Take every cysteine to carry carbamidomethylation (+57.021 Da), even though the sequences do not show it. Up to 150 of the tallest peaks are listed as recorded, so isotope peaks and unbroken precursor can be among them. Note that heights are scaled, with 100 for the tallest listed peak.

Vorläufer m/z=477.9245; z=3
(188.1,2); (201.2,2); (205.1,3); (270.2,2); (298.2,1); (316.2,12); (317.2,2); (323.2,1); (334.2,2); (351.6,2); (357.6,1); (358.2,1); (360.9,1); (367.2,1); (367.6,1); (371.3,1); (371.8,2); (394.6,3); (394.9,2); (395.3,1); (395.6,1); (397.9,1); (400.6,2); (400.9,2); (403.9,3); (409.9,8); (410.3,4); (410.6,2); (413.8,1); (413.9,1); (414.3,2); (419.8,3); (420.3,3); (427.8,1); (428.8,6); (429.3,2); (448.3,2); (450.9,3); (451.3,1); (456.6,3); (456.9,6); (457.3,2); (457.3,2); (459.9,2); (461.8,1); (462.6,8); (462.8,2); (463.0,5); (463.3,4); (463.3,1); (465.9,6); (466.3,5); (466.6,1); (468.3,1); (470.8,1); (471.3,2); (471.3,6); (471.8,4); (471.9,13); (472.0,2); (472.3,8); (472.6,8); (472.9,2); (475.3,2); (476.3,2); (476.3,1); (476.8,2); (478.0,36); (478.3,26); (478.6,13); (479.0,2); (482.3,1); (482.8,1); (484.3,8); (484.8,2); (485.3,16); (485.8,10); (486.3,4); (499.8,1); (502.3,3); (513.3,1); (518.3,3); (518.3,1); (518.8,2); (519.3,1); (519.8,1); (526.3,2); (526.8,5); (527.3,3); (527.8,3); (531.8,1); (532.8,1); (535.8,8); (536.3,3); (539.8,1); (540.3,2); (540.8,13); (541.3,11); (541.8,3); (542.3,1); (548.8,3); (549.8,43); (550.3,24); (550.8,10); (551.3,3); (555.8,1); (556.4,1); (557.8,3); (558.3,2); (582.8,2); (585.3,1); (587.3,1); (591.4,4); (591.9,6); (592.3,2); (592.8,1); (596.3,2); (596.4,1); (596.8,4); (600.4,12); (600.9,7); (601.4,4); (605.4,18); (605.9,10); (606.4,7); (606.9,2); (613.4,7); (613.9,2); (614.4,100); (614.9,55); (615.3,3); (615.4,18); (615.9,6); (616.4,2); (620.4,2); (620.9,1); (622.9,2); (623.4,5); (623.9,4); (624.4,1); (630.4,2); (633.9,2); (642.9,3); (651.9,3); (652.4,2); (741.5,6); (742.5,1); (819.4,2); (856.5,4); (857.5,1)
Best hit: REKAKKDLEEW
Conf.: confident
Formula: C63H102N18O20
Theoretical neutral mass: 1430.7518 Da
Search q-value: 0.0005
From protein: Clathrin light chain B (CLTB, P09497)
Precursor neutral mass: 1430.752 Da
Order not fixed by the main ion series: R1-K3, A4-K5
Explained peaks: y1 +W 205.1, y3 +EE 463.3, b3 +REK 414.3, b5 +AK 613.4, b6 +K 741.5, b7 +D 856.5, b9++ +LE 549.8, b10++ +E 614.4, y2-H2O 316.2, b9-H2O++ 540.8, b10-H2O++ 605.4, b10+++ or y6++ 409.9, b4 or b8++ 485.3, p-H2O+++ 471.9, b6 isotope 742.5, b7 isotope 857.5

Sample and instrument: Taxonomy: Homo sapiens. The sample: material: neural retina; clinical group: healthy (no visual impairment). The digest was prepared with chymotrypsin. The measurements were made on timsTOF Pro 2. Fragments were measured at unit resolution, so match them within 0.5 m/z.